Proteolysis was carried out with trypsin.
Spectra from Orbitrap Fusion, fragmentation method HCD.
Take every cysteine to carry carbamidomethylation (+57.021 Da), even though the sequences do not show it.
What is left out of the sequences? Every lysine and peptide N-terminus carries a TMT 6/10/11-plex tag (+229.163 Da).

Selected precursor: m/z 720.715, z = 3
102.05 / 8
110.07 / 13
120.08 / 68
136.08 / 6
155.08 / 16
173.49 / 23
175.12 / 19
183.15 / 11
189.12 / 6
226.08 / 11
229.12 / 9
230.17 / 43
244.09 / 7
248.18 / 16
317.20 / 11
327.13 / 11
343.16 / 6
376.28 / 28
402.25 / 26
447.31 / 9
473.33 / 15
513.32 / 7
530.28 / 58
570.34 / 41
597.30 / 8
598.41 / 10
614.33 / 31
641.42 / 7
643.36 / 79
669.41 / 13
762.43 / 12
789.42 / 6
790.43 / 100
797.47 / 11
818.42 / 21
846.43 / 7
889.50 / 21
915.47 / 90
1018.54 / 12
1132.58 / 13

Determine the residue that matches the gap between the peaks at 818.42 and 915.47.
Observed 97.05, residue mass 97.05, matched to proline (P).

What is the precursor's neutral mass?
The m/z less the proton mass (1.00728), all multiplied by 3, is 2159.123 Da.

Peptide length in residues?
18 residues in total.

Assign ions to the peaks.
102.05	immonium E
120.08	immonium F
155.08	internal-PG
175.12	y1
226.08	internal-EN-H2O
229.12	internal-DL
230.17	tag ion
244.09	internal-EN
327.13	internal-PDN
343.16	internal-VEN
402.25	y3
530.28	b4
597.30	y5-NH3
614.33	y5
643.36	b5
762.43	a6
790.43	b6
818.42	y7
889.50	b7
915.47	y8
1018.54	b8
1132.58	b9

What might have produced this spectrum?
GGADLFVENLPGFPDNIR
How sure: high
Not ruled out: n/a